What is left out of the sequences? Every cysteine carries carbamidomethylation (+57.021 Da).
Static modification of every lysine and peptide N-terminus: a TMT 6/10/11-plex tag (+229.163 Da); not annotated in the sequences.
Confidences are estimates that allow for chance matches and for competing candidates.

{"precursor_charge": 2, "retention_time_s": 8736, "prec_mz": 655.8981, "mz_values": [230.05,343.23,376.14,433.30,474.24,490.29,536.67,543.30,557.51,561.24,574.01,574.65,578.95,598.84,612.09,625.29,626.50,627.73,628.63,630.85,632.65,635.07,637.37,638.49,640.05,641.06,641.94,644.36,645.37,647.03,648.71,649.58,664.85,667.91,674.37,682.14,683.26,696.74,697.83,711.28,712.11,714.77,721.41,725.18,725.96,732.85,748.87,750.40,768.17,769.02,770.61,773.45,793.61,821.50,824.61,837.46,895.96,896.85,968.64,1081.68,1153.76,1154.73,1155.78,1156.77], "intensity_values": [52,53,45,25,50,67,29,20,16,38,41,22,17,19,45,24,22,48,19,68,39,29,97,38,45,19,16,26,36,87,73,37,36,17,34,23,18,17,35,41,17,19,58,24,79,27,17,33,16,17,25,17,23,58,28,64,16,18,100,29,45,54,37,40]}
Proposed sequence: M(ox)IALFNK
Posterior probability: 0.95
Modified residues: oxidation on M1; Intensity explained: 22%; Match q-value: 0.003; Source protein: ADP-ribosylation factor-like protein 8A (ARL8A, Q96BM9); Position in protein: 1-7; Precursor neutral mass: 1309.782 Da; Order taken from the database: M1-I2, F5-K7
Peak labels: 376.14 -> y1+ or y4++; 490.29 -> y2+ or b2+; 543.30 -> b3-H2O+; 561.24 -> b3+; 637.37 -> y3+; 638.49 -> y3+ isotope; 647.03 -> prec-H2O++; 674.37 -> b4+; 750.40 -> y4+; 821.50 -> y5+

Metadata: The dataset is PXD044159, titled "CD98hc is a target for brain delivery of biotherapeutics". In terms of species, the sample is from Homo sapiens. The sample was digested using trypsin. Tandem mass spectra were obtained on Orbitrap Fusion by means of CID fragmentation. Fragment masses are of low resolution, good to about 0.5 m/z.